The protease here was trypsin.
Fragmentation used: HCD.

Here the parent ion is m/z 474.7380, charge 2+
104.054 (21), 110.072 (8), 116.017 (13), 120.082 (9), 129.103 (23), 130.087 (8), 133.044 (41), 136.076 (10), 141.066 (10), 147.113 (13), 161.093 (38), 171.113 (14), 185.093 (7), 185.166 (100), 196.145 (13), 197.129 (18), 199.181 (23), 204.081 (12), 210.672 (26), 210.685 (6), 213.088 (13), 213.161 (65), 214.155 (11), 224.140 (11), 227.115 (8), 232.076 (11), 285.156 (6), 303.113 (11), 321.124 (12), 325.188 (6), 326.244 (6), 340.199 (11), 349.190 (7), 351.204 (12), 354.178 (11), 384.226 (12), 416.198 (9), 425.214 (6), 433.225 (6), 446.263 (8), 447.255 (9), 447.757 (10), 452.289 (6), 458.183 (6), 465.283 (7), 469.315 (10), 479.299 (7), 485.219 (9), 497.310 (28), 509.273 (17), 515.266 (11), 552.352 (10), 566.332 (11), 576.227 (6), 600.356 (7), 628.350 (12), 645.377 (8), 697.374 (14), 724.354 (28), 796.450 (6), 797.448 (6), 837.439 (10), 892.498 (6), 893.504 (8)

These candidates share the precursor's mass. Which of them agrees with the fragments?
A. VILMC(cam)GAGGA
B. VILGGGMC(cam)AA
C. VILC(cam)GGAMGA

Choice B (VILGGGMC(cam)AA).

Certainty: 99%
Labelled peaks: imm(M) (104.054), imm(C(cam)) (133.044), y2 (161.093), a2 (185.166), b2 (213.161), int. LGGG (285.156), y3-H2O (303.113), y3 (321.124), b3 (326.244), a6 (469.315), b6-H2O (479.299), b6 (497.310), a7 (600.356), b7 (628.350)